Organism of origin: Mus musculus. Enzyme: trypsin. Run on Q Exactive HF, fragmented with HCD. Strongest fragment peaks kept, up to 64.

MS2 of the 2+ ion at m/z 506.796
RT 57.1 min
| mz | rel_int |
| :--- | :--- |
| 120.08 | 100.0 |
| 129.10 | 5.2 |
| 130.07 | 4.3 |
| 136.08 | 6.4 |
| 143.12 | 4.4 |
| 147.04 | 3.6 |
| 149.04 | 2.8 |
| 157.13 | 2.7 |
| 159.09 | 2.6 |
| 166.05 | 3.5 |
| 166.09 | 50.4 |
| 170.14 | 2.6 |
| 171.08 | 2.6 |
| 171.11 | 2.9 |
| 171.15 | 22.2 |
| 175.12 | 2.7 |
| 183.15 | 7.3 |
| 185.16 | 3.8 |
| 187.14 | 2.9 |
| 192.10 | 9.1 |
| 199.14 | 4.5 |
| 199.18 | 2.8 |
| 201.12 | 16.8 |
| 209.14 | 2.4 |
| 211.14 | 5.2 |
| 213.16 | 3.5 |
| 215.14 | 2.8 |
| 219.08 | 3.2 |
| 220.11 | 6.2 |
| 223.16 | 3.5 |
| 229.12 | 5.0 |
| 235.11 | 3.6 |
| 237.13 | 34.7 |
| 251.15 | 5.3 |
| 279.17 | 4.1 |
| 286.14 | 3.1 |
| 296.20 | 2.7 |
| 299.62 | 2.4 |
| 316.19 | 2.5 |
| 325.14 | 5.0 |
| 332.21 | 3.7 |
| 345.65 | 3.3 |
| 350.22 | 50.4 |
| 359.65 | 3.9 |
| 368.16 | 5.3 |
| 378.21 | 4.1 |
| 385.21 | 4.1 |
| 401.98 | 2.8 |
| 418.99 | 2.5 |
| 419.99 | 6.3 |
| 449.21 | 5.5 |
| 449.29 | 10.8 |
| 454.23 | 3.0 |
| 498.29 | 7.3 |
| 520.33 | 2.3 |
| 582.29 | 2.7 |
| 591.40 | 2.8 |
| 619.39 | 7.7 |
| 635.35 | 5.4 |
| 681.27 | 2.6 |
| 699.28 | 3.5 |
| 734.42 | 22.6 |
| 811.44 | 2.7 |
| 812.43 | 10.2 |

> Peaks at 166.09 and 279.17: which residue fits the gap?
The observed gap, 113.08, agrees with the residue mass of leucine or isoleucine (L/I), 113.08.

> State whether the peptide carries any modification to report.
No modification to report.

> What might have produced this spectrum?
VHLVGIDIF
Match probability: 0.99

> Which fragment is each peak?
120.08 = imm. F | 143.12 = GI-CO internal | 166.09 = y1 | 171.11 = GI internal | 185.16 = LV-CO internal | 201.12 = ID-CO internal | 209.14 = a2 | 213.16 = LV internal | 223.16 = HL-CO internal | 229.12 = ID internal | 237.13 = b2 | 251.15 = HL internal | 279.17 = y2 | 286.14 = GID internal | 332.21 = b3-H2O | 350.22 = b3 | 385.21 = VGID internal | 449.29 = b4 | 591.40 = a6 | 619.39 = b6 | 734.42 = b7